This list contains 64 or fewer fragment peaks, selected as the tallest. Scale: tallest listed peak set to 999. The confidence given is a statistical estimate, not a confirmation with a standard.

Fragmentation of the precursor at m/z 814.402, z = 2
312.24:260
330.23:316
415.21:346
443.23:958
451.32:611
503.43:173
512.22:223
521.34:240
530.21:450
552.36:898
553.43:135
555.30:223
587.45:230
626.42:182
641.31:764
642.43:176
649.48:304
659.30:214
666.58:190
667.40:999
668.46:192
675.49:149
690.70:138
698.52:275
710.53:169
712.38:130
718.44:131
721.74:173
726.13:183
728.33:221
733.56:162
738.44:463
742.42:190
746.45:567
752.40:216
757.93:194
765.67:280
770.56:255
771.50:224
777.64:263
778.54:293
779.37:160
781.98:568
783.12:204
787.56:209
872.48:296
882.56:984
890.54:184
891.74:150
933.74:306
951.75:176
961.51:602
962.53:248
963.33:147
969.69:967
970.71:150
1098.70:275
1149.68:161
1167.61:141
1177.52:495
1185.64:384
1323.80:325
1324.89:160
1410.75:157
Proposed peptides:
1. (ac)-ATDISESSGADTK(itraq8): confident
Modified residues: acetylation on the N-terminus and an iTRAQ 8-plex tag on K13; Calculated monoisotopic mass: 1626.7891 Da; Backbone bonds with an ion: 10 of 12; Residues whose order the peaks leave open: T2-D3, S8-G9
Annotation: b3-H2O at 312.24; b3 at 330.23; a4 at 415.21; b4 at 443.23; y1 at 451.32; b5-H2O at 512.22; b5 at 530.21; y2 at 552.36; y2+i at 553.43; b6-H2O at 641.31; b6-H2O+i at 642.43; b6 at 659.30; y3 at 667.40; y3+i at 668.46; b7-H2O at 728.33; y4 at 738.44; b7 at 746.45; y12²⁺ at 757.93; y5-NH3 at 778.54; y5-NH3+i at 779.37; b9-H2O at 872.48; y6 at 882.56; b9 at 890.54; b10 at 961.51; b10+i at 962.53; y7 at 969.69; y7+i at 970.71; y8 at 1098.70; y9-H2O at 1167.61; b12 at 1177.52; y9 at 1185.64

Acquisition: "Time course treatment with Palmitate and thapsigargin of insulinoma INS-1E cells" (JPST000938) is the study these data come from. Sample from Rattus rattus. Experimental condition: material: INS-1E insulinoma cells; strain: INS-1E. The digest was prepared with trypsin. Instrument: LTQ Orbitrap Velos; fragmentation: CID. Fragment tolerance: 0.5 m/z.